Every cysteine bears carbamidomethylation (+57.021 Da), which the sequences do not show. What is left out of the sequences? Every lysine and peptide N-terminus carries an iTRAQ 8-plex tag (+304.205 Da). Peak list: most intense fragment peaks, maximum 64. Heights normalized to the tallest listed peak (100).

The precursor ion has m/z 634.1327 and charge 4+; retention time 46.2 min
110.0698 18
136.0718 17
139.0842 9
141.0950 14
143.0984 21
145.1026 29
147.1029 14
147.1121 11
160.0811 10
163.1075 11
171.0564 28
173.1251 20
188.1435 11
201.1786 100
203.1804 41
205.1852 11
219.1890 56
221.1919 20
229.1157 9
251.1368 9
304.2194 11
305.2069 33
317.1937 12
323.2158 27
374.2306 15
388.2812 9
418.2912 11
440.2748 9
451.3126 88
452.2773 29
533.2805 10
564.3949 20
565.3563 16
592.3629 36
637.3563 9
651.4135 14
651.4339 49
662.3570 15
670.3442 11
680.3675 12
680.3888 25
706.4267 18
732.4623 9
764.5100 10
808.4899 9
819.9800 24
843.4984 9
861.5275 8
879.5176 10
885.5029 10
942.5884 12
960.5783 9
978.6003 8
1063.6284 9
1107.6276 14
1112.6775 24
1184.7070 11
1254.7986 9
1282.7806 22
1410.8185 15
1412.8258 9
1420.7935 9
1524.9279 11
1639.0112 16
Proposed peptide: FLDKAVELNMISLK [99%]
Modifications: only the fixed ones
Elemental formula: C95[13C]21H197N26[15N]3O30S
Calculated monoisotopic mass: 2532.5117 Da
Precursor mass error: -4.0 ppm
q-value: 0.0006
Protein: Phosphoserine aminotransferase (Psat1, Q99K85)
Species: Mus musculus
Precursor neutral mass: 2532.502 Da
Order not fixed by the main ion series: none
Identified fragments: y1 at 451.3126 | b1 at 452.2773 | y2 at 564.3949 | b2 at 565.3563 | b5^2 at 592.3629 | y3 at 651.4339 | b3 at 680.3888 | b7^2 at 706.4267 | y4 at 764.5100 | b9^2 at 819.9800 | b10^2 at 885.5029 | b4 at 1112.6775 | a6 at 1254.7986 | b6 at 1282.7806 | b8 at 1524.9279

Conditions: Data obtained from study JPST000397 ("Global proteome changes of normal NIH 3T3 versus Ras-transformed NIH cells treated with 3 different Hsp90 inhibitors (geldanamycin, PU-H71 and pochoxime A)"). Sample source (organism): Mus musculus. The protease used was trypsin. Analysis was carried out on TripleTOF 5600.